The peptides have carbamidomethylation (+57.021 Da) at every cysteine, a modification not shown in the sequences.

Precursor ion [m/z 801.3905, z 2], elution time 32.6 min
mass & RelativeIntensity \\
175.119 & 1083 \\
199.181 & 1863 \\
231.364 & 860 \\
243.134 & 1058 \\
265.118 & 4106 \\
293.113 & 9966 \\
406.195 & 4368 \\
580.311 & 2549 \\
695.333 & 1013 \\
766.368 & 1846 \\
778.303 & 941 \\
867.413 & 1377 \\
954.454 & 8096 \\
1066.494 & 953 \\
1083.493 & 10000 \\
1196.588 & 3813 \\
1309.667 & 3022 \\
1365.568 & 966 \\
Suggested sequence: YELIQ[Deamidated]STADYEIR
Conf.: very strong, 99%
PTMs: deamidation on Q5 | Chemical formula: C71H108N16O26 | Matched intensity: 90% | Backbone bonds with an ion: 9 of 12 | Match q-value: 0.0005 | Precursor neutral mass: 1600.766 Da | Residues the ladder does not order: Y1-E2, Y10-I12
Peak identities: 175.119 = y1, 243.134 = EL internal, 265.118 = a2, 293.113 = b2, 406.195 = b3, 580.311 = y4, 695.333 = y5, 766.368 = y6, 867.413 = y7, 954.454 = y8, 1083.493 = y9, 1196.588 = y10, 1309.667 = y11

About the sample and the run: Species: Nicotiana benthamiana. Sample conditions: material: leaf; treatment: biotin labelling; extract: streptavidin enrichment of biotinylated proteins. Proteins were subjected to digestion with trypsin. The instrument was Q Exactive, and the fragmentation method was HCD.